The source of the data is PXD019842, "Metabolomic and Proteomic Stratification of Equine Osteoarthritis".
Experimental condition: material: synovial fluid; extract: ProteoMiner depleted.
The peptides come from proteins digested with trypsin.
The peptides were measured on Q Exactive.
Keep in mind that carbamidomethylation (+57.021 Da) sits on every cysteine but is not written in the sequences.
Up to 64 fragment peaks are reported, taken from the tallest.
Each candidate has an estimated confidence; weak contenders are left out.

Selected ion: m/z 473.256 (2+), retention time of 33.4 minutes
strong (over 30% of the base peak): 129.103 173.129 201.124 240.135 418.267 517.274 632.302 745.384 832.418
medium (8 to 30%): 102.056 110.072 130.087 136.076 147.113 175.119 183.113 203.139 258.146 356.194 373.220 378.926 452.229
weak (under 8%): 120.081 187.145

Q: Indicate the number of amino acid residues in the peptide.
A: 9 residues long.

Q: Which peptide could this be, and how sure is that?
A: LSLDGSPTR (prob. 99%)

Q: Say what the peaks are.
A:
175.119  y(1)
373.220  y(3)
517.274  y(5)
632.302  y(6)
745.384  y(7)
832.418  y(8)
201.124  b(2)
356.194  y(3)-NH3
183.113  b(2)-H2O
173.129  a(2)

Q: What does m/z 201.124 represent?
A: m/z 201.124: b(2), the first 2 residues (LS), charge 1+.

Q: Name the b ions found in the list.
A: b2.

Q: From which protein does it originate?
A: Kallikrein B1 (KLKB1, A0A5F5PM23), residues 711 to 719.

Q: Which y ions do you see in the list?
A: y1, y3, y5, y6, y7 and y8.